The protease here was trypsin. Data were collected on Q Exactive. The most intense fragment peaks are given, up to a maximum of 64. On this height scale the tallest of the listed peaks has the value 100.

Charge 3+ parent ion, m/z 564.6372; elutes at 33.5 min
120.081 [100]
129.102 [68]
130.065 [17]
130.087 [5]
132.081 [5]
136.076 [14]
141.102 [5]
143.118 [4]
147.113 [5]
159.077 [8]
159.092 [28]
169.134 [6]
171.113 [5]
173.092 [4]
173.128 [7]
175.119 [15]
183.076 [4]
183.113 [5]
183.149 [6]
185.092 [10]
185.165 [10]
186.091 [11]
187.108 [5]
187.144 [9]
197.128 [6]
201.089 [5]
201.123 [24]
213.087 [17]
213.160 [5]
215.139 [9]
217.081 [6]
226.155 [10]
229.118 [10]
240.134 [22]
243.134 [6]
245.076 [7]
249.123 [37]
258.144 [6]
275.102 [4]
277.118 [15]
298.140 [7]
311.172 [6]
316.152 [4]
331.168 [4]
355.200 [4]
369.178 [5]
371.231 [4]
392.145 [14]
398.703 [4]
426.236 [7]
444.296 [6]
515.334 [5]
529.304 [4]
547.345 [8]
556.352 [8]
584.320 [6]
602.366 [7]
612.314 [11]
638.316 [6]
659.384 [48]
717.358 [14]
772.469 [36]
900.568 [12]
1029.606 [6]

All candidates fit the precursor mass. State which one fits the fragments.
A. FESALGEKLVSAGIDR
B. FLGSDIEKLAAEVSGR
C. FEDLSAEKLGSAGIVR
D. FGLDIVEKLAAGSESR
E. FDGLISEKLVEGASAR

C, that is, FEDLSAEKLGSAGIVR. Matched b and y ions per candidate: 2 for A, 1 for B, 10 for C, 1 for D and 1 for E.

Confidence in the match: 0.99
What each peak is: 120.081 = Imm-F; 659.384 = y(7); 249.123 = a(2); 772.469 = y(8); 240.134 = LGS-18 internal; 175.119 = y(1); 277.118 = b(2); 392.145 = b(3); 900.568 = y(9); 298.140 = DLS-18 internal; 602.366 = y(6); 1029.606 = y(10); 444.296 = y(4); 258.144 = LGS internal; 515.334 = y(5); 316.152 = DLS internal; 371.231 = EKL internal